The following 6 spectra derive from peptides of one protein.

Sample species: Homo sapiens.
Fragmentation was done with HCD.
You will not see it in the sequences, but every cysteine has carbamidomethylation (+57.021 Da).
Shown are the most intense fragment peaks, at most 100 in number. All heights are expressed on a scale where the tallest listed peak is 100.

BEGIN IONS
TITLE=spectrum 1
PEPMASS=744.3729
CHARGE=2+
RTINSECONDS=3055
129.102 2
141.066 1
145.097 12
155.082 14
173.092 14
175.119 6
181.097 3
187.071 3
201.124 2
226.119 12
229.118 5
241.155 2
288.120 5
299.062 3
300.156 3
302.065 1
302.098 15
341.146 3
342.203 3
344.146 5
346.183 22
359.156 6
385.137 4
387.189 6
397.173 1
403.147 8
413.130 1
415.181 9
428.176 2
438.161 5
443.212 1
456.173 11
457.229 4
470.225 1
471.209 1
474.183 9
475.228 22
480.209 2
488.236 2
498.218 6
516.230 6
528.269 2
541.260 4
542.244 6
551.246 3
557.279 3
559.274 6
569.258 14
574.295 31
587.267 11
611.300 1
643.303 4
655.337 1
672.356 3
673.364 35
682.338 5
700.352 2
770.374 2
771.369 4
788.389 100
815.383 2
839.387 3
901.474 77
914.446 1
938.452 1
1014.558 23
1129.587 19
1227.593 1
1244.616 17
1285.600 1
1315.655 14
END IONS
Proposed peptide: ATADDLIDVVEGNR
Confidence: high
Ion assignments:
  145.097 a2
  155.082 b2-H2O
  173.092 b2
  175.119 y1
  187.071 internal-AD
  201.124 internal-DL-CO
  226.119 b3-H2O
  229.118 internal-DL
  288.120 internal-TAD
  302.098 internal-ADD
  341.146 b4-H2O
  342.203 internal-DLI
  344.146 internal-DDL
  346.183 y3
  359.156 b4
  403.147 internal-TADD
  415.181 internal-ADDL
  443.212 internal-DVVE
  456.173 b5-H2O
  457.229 internal-DDLI
  474.183 b5
  475.228 y4
  559.274 a6
  569.258 b6-H2O
  574.295 y5
  587.267 b6
  672.356 a7
  673.364 y6
  682.338 b7-H2O
  700.352 b7
  770.374 y7-H2O
  771.369 y7-NH3
  788.389 y7
  815.383 b8
  901.474 y8
  914.446 b9
  1014.558 y9
  1129.587 y10
  1227.593 y11-NH3
  1244.616 y11
  1315.655 y12

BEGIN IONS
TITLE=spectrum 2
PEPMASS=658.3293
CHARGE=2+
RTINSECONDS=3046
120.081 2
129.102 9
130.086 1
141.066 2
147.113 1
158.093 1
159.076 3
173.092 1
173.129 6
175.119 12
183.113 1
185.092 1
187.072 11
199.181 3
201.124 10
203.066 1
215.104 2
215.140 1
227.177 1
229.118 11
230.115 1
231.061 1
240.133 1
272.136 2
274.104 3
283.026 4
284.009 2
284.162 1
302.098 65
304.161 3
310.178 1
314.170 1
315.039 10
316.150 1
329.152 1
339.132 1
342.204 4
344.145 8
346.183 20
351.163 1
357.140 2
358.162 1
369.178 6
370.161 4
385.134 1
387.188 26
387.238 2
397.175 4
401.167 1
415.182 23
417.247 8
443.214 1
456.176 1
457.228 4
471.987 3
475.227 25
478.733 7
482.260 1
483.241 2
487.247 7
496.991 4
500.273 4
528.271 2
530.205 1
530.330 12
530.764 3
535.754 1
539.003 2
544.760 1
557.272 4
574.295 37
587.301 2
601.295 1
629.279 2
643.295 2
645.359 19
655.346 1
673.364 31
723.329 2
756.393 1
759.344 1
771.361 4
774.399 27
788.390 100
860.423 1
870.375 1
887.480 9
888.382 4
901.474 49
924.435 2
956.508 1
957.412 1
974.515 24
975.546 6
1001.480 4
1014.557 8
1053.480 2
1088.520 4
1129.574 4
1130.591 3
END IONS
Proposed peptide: ADDLIDVVEGNR
Confidence: high
Ion assignments:
  158.093 y1-NH3
  159.076 a2
  175.119 y1
  187.072 b2
  199.181 internal-LI-CO
  201.124 internal-DL-CO
  203.066 internal-DD-CO
  215.104 internal-DV
  227.177 internal-LI
  229.118 internal-DL
  231.061 internal-DD
  272.136 y2-NH3
  274.104 a3
  302.098 b3
  314.170 internal-DVV
  342.204 internal-DLI
  344.145 internal-DDL
  346.183 y3
  387.188 a4
  397.175 b4-H2O
  415.182 b4
  443.214 internal-DVVE
  457.228 internal-DDLI
  475.227 y4
  500.273 a5
  528.271 b5
  557.272 y5-NH3
  574.295 y5
  643.295 b6
  655.346 y6-H2O
  673.364 y6
  771.361 y7-NH3
  788.390 y7
  901.474 y8
  1014.557 y9

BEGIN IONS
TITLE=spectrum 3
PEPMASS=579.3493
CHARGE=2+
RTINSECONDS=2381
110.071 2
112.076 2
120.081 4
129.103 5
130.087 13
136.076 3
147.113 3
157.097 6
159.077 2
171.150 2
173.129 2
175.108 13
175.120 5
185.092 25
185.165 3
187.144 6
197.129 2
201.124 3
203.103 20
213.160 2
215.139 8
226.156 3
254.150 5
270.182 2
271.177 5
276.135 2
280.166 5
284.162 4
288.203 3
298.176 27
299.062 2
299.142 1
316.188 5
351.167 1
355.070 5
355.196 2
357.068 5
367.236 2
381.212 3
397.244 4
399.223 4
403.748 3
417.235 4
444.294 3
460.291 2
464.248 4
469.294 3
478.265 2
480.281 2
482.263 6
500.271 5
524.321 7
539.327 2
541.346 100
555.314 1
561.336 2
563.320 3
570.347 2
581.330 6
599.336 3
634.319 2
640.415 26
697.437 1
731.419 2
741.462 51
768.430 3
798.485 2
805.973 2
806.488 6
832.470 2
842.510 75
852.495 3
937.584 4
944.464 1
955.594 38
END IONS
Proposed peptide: TTLTTVPGVIR
Confidence: high
Ion assignments:
  129.103 internal-GV-CO
  157.097 internal-GV
  173.129 internal-TV-CO
  175.108 a2
  175.120 y1
  185.092 b2-H2O
  185.165 internal-VI-CO
  187.144 internal-TL-CO
  197.129 internal-VP
  201.124 internal-TV
  203.103 b2
  213.160 internal-VI
  215.139 internal-TL
  254.150 internal-VPG
  270.182 internal-GVI
  271.177 y5²⁺
  288.203 y2
  298.176 b3-H2O
  316.188 b3
  355.196 internal-TVPG
  367.236 internal-PGVI
  399.223 b4-H2O
  417.235 b4
  444.294 y4
  469.294 y9-H2O²⁺
  500.271 b5-H2O
  524.321 y5-NH3
  541.346 y5
  570.347 precursor-H2O²⁺
  599.336 b6-H2O
  640.415 y6
  741.462 y7
  842.510 y8
  937.584 y9-H2O
  955.594 y9

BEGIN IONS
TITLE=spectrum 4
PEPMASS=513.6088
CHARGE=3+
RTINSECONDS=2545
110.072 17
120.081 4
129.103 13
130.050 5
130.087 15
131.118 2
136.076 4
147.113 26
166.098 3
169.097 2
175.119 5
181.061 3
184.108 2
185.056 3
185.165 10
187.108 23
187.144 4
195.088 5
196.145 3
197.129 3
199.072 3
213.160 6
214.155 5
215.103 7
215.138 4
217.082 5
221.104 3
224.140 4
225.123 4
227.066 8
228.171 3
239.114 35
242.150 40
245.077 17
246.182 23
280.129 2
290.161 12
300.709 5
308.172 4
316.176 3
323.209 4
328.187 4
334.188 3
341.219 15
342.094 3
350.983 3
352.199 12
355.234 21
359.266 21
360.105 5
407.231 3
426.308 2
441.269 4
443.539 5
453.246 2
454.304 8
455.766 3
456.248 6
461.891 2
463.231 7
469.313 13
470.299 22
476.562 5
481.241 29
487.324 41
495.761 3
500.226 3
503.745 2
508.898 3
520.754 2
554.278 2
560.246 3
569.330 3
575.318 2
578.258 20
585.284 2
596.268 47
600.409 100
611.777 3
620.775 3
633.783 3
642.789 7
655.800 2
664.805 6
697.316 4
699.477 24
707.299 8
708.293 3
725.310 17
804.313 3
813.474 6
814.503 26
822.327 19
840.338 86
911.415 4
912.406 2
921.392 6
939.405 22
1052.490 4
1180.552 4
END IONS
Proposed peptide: HTLEDEDVIQIVK
Confidence: high
Ion assignments:
  110.072 immonium H
  129.103 y1-H2O
  130.087 y1-NH3
  147.113 y1
  185.165 internal-VI-CO
  187.108 internal-DV-CO
  187.144 internal-TL-CO
  197.129 internal-TL-H2O
  213.160 internal-VI
  214.155 internal-IQ-CO
  215.103 internal-DV
  215.138 internal-TL
  217.082 internal-ED-CO
  221.104 b2-H2O
  227.066 internal-ED-H2O
  228.171 y2-H2O
  239.114 b2
  242.150 internal-IQ
  245.077 internal-ED
  246.182 y2
  300.709 y5²⁺
  328.187 internal-DVI
  334.188 b3-H2O
  341.219 internal-VIQ
  342.094 internal-DED-H2O
  352.199 b3
  355.234 internal-IQI
  359.266 y3
  360.105 internal-DED
  453.246 a4
  454.304 internal-VIQI
  456.248 internal-DVIQ
  463.231 b4-H2O
  469.313 y4-H2O
  470.299 y4-NH3
  481.241 b4
  487.324 y4
  578.258 b5-H2O
  596.268 b5
  600.409 y5
  697.316 a6
  699.477 y6
  707.299 b6-H2O
  725.310 b6
  814.503 y7
  822.327 b7-H2O
  840.338 b7
  911.415 a8
  921.392 b8-H2O
  939.405 b8
  1052.490 b9
  1180.552 b10

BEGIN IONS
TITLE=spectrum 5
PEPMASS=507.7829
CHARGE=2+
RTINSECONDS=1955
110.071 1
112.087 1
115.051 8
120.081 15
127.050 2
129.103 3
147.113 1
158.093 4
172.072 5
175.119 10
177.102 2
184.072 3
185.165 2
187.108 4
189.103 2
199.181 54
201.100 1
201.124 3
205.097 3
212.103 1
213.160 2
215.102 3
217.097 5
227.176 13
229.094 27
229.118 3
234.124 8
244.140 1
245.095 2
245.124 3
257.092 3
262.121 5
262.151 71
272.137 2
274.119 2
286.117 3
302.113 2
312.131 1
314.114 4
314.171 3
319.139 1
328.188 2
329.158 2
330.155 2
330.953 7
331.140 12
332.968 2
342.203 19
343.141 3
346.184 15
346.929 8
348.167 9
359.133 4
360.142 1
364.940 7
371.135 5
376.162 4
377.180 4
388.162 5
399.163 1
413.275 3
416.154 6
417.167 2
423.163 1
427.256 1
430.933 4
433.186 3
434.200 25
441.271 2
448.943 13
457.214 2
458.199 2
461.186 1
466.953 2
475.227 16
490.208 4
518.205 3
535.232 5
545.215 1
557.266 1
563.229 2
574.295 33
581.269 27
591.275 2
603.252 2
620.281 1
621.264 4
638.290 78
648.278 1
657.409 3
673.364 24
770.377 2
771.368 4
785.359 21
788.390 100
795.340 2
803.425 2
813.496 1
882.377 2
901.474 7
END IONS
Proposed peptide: LIDVVEGNR
Confidence: high
Ion assignments:
  112.087 immonium R-NH3
  158.093 y1-NH3
  175.119 y1
  199.181 a2
  227.176 b2
  272.137 y2-NH3
  314.171 internal-DVV
  328.188 internal-IDV
  329.158 y3-NH3
  342.203 b3
  346.184 y3
  413.275 a4
  427.256 internal-IDVV
  441.271 b4
  457.214 y4-H2O
  458.199 y4-NH3
  475.227 y4
  557.266 y5-NH3
  574.295 y5
  673.364 y6
  770.377 y7-H2O
  771.368 y7-NH3
  788.390 y7
  901.474 y8

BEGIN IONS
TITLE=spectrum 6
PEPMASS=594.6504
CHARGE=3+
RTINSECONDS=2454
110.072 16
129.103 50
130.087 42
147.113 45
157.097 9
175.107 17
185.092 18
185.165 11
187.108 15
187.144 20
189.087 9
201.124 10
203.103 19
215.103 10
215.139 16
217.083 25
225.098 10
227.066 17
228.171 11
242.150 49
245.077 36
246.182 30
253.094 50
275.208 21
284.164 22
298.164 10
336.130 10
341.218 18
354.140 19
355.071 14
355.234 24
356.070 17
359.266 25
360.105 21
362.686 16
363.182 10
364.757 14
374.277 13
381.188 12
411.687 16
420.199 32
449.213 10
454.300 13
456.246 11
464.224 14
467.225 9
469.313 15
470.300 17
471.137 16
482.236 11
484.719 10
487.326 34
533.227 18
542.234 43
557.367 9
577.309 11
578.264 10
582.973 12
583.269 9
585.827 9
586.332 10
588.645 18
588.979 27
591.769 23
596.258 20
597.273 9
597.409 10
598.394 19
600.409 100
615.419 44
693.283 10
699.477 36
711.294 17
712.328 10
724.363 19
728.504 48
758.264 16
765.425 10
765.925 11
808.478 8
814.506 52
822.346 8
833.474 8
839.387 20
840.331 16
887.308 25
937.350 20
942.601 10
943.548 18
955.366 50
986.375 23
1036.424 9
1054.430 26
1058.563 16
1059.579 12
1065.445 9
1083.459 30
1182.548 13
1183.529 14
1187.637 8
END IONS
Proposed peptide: KDHTLEDEDVIQIVK
Confidence: high
Ion assignments:
  110.072 immonium H
  129.103 y1-H2O
  130.087 y1-NH3
  147.113 y1
  187.108 internal-DV-CO
  187.144 internal-TL-CO
  215.103 internal-DV
  215.139 internal-TL
  217.083 internal-ED-CO
  225.098 internal-DH-CO
  227.066 internal-ED-H2O
  228.171 y2-H2O
  242.150 internal-IQ
  245.077 internal-ED
  246.182 y2
  253.094 internal-DH
  298.164 b5²⁺
  336.130 internal-DHT-H2O
  341.218 internal-VIQ
  354.140 internal-DHT
  355.234 internal-IQI
  359.266 y3
  360.105 internal-DED
  362.686 b6²⁺
  363.182 b3-H2O
  381.188 b3
  411.687 b7-NH3²⁺
  420.199 b7²⁺
  454.300 internal-VIQI
  456.246 internal-DVIQ
  464.224 b4-H2O
  467.225 internal-DHTL
  469.313 y4-H2O
  470.300 y4-NH3
  482.236 b4
  484.719 b8²⁺
  487.326 y4
  533.227 b9-H2O²⁺
  542.234 b9²⁺
  577.309 b5-H2O
  588.645 precursor-H2O³⁺
  588.979 precursor-NH3³⁺
  591.769 b10²⁺
  600.409 y5
  699.477 y6
  724.363 b6
  814.506 y7
  839.387 b7
  943.548 y8
  1058.563 y9
  1065.445 b9-H2O
  1083.459 b9

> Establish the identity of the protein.
Developmentally-regulated GTP-binding protein 1 (DRG1, Q9Y295).

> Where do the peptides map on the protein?
TTLTTVPGVIR (97-107), ATADDLIDVVEGNR (225-238), ADDLIDVVEGNR (227-238), LIDVVEGNR (230-238), KDHTLEDEDVIQIVK (352-366), HTLEDEDVIQIVK (354-366).

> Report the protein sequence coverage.
They account for 40 of the protein's 367 residues (11%).